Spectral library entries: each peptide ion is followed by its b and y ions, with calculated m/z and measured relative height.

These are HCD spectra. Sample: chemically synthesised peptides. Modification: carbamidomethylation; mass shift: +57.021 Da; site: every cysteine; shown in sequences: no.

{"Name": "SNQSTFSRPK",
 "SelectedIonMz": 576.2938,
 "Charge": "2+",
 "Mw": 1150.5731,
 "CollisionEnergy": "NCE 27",
 "mz_array": [822.447, 735.415, 475.756, 634.367, 202.082, 950.505, 908.422, 244.166, 330.141, 487.299, 532.778, 417.173, 400.267, 454.715, 665.289],
 "intensity_array": [100.0, 51.0, 50.0, 38.0, 35.0, 26.0, 25.0, 23.0, 23.0, 21.0, 19.0, 13.0, 7.0, 4.0, 3.0],
 "ion": ["y7", "y6", "y8++", "y5", "b2", "y8", "b8", "y2", "b3", "y4", "y9++", "b4", "y3", "b8++", "b6"]}

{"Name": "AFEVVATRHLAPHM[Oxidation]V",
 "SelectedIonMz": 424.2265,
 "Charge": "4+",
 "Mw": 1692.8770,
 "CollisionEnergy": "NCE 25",
 "mz_array": [624.338, 574.803, 499.233, 673.872, 541.621, 219.113, 492.598, 449.584, 265.122, 539.285, 416.561, 738.393, 118.086, 402.181, 570.270, 348.155, 506.272, 383.538, 562.814, 598.333, 375.545, 399.224, 447.224, 683.354],
 "intensity_array": [100.0, 80.5, 53.2, 53.2, 52.0, 42.8, 41.6, 24.7, 23.4, 20.8, 18.2, 11.7, 10.4, 9.1, 9.1, 7.8, 7.8, 5.2, 5.2, 5.2, 3.9, 3.9, 3.9, 3.9],
 "ion": ["y11++", "y10++", "y4", "y12++", "y14+++", "b2", "y13+++", "y12+++", "y2", "y9++", "y11+++", "y13++", "y1", "y3", "y5", "b3", "b9++", "y10+++", "b10++", "b11++", "b10+++", "b11+++", "b4", "y6"]}

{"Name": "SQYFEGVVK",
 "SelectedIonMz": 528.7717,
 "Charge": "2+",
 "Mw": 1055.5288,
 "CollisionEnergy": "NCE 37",
 "mz_array": [216.098, 841.445, 246.181, 402.271, 678.382, 531.314, 147.113, 345.250, 379.161, 339.695],
 "intensity_array": [100.0, 50.0, 48.0, 45.0, 40.0, 32.0, 30.0, 8.0, 7.0, 1.0],
 "ion": ["b2", "y7", "y2", "y4", "y6", "y5", "y1", "y3", "b3", "y6++"]}

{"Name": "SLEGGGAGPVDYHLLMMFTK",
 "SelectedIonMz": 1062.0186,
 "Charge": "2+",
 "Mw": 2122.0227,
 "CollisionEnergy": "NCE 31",
 "mz_array": [248.160, 395.229, 201.123, 526.269, 1551.770, 657.310, 770.394, 776.389, 1183.600, 1494.748, 1020.537, 883.478, 1298.627, 897.439, 147.113, 747.878, 961.961, 1240.559, 1353.643, 868.929, 840.418, 1466.727, 330.166, 811.907, 1622.807, 572.267, 1597.768, 1793.871, 940.437, 629.289, 1397.696, 501.230, 1679.828, 1728.808, 825.410, 387.187, 733.867, 1875.877, 649.817, 699.351, 799.388, 1018.503, 1103.500, 1736.850, 444.209, 677.325, 1922.914],
 "intensity_array": [100.0, 98.0, 97.0, 96.0, 96.0, 88.0, 87.0, 74.0, 72.0, 66.0, 64.0, 61.0, 58.0, 55.0, 47.0, 46.0, 31.0, 30.0, 29.0, 27.0, 26.0, 25.0, 24.0, 22.0, 21.0, 19.0, 18.0, 18.0, 17.0, 15.0, 15.0, 12.0, 12.0, 11.0, 10.0, 9.0, 8.0, 8.0, 7.0, 7.0, 6.0, 6.0, 6.0, 6.0, 5.0, 5.0, 5.0],
 "ion": ["y2", "y3", "b2", "y4", "y13", "y5", "y6", "y13++", "y9", "y12", "y8", "y7", "y10", "y17++", "y1", "y12++", "y18++", "b13", "b14", "y16++", "y15++", "b15", "b3", "y14++", "y14", "b7", "b16", "y17", "b11", "b8", "y11", "b6", "y15", "b17", "b10", "b4", "b15++", "b18", "y10++", "y11++", "b16++", "y19++", "b12", "y16", "b5", "b14++", "y18"]}

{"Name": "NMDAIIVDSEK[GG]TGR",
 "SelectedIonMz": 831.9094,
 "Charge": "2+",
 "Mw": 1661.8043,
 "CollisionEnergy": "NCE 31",
 "mz_array": [1118.580, 1005.496, 432.155, 906.428, 361.118, 246.091, 1231.664, 791.401, 545.239, 1417.728, 1302.701, 575.326, 658.323, 333.188, 232.140, 704.369, 175.119, 757.391, 503.252, 559.794, 709.368],
 "intensity_array": [100.0, 86.0, 60.0, 49.0, 31.0, 29.0, 29.0, 28.0, 21.0, 14.0, 12.0, 7.0, 7.0, 5.0, 4.0, 4.0, 2.0, 2.0, 1.0, 1.0, 1.0],
 "ion": ["y9", "y8", "b4", "y7", "b3", "b2", "y10", "y6", "b5", "y12", "y11", "y4", "b6", "y3", "y2", "y5", "y1", "b7", "y8++", "y9++", "y12++"]}

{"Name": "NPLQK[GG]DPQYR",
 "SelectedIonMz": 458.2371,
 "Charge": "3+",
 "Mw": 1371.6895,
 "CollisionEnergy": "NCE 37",
 "mz_array": [563.294, 466.241, 282.150, 338.182, 175.119, 678.321, 212.103, 325.187, 920.458, 453.246, 1048.517],
 "intensity_array": [100.0, 24.0, 23.0, 22.0, 11.0, 9.0, 4.0, 4.0, 3.0, 2.0, 2.0],
 "ion": ["y4", "y3", "y4++", "y2", "y1", "y5", "b2", "b3", "y6", "b4", "y7"]}

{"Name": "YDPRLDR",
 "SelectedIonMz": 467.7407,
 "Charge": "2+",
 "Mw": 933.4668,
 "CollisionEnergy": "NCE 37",
 "mz_array": [328.696, 175.119, 403.230, 280.169],
 "intensity_array": [100.0, 9.0, 4.0, 2.0],
 "ion": ["y5++", "y1", "y3", "y4++"]}

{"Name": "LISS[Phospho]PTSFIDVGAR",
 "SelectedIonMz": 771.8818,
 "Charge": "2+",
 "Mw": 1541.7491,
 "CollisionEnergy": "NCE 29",
 "mz_array": [1062.558, 227.175, 777.425, 402.246, 517.273, 630.357, 864.457, 1316.588, 531.783, 303.178, 965.505, 658.798, 1229.556, 175.119, 1141.518, 314.207, 481.206],
 "intensity_array": [100.0, 67.0, 48.0, 47.0, 44.0, 42.0, 41.0, 39.0, 38.0, 34.0, 22.0, 14.0, 11.0, 8.0, 8.0, 6.0, 5.0],
 "ion": ["y10", "b2", "y7", "y4", "y5", "y6", "y8", "y12", "y10++", "y3", "y9", "y12++", "y11", "y1", "b10", "b3", "b4"]}

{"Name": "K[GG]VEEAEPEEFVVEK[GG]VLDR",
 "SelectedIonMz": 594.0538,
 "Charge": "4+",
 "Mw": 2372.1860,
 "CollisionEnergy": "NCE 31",
 "mz_array": [787.415, 671.336, 525.279, 800.378, 972.547, 873.479, 502.298, 600.299, 403.230, 744.436, 290.146, 175.119, 471.256, 486.777, 1071.616, 342.214, 674.367, 372.722, 609.846, 1218.684, 437.243, 738.888, 536.311, 1347.727, 400.693, 300.653, 336.172, 1026.474, 1155.516, 449.219],
 "intensity_array": [100.0, 78.0, 55.0, 53.0, 42.0, 36.0, 35.0, 33.0, 30.0, 26.0, 19.0, 16.0, 16.0, 16.0, 16.0, 13.0, 10.0, 8.0, 8.0, 8.0, 7.0, 7.0, 6.0, 6.0, 4.0, 3.0, 3.0, 2.0, 2.0, 1.0],
 "ion": ["y12++", "b5", "y12+++", "b6", "y7", "y6", "y4", "b4", "y3", "y5", "y2", "y1", "b3", "y7++", "y8", "b2", "y10++", "y5++", "y9++", "y9", "y6++", "y11++", "y8++", "y10", "b6++", "b4++", "b5++", "b8", "b9", "b7++"]}

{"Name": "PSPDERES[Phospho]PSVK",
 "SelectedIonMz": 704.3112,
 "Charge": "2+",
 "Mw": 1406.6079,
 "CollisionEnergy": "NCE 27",
 "mz_array": [612.269, 430.266, 185.092, 397.172, 1223.530, 147.113, 811.358, 1011.451, 246.181, 506.229, 597.264, 631.258, 978.356, 682.315, 1261.510, 526.214, 882.408, 1310.562, 333.213],
 "intensity_array": [100.0, 51.0, 16.0, 12.0, 11.0, 9.0, 9.0, 9.0, 6.0, 6.0, 6.0, 5.0, 5.0, 4.0, 4.0, 3.0, 3.0, 2.0, 1.0],
 "ion": ["y10++", "y4", "b2", "b4", "y10", "y1", "b7", "y8", "y2", "y8++", "y5", "b11++", "b8", "b6", "b11", "b5", "y7", "y11", "y3"]}

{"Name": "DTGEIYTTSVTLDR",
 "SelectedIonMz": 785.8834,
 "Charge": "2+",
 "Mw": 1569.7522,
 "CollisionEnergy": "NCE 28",
 "mz_array": [1055.537, 274.103, 892.473, 403.146, 1168.621, 791.426, 217.082, 690.378, 516.230, 504.278, 1354.685, 603.346, 1297.663, 679.293, 175.119, 290.146, 403.230],
 "intensity_array": [100.0, 58.0, 55.0, 53.0, 32.0, 29.0, 26.0, 19.0, 17.0, 14.0, 14.0, 7.0, 7.0, 6.0, 5.0, 5.0, 3.0],
 "ion": ["y9", "b3", "y8", "b4", "y10", "y7", "b2", "y6", "b5", "y4", "y12", "y5", "y11", "b6", "y1", "y2", "y3"]}

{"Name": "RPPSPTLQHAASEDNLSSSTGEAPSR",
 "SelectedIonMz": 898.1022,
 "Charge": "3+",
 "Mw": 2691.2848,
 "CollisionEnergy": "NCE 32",
 "mz_array": [978.449, 877.489, 507.778, 543.296, 801.387, 578.815, 891.417, 744.365, 857.929, 430.241, 1536.677, 1607.714, 1205.576, 804.385, 359.204, 1091.533, 749.430, 1014.548, 622.331, 717.353, 616.305, 1320.603, 1449.645, 686.852, 1678.751, 901.445, 1132.033, 439.248, 1085.585, 175.119, 438.246, 908.409, 446.212, 636.346, 254.161, 944.961, 1156.622, 1167.552, 988.477, 1714.851],
 "intensity_array": [100.0, 97.0, 81.0, 81.0, 76.0, 59.0, 52.0, 43.0, 40.0, 36.0, 28.0, 28.0, 27.0, 25.0, 24.0, 23.0, 22.0, 22.0, 19.0, 19.0, 18.0, 18.0, 17.0, 15.0, 15.0, 13.0, 12.0, 10.0, 10.0, 9.0, 8.0, 8.0, 7.0, 6.0, 5.0, 5.0, 5.0, 5.0, 4.0, 4.0],
 "ion": ["y10", "b8", "b9++", "b10++", "b15++", "b11++", "y9", "b14++", "b16++", "y4", "y15", "y16", "y12", "y8", "y3", "y11", "b7", "b9", "b12++", "y7", "y6", "y13", "y14", "b13++", "y17", "b17++", "b22++", "b8++", "b10", "y1", "b4", "y18++", "y9++", "b6", "b2", "b18++", "b11", "b23++", "b19++", "b16"]}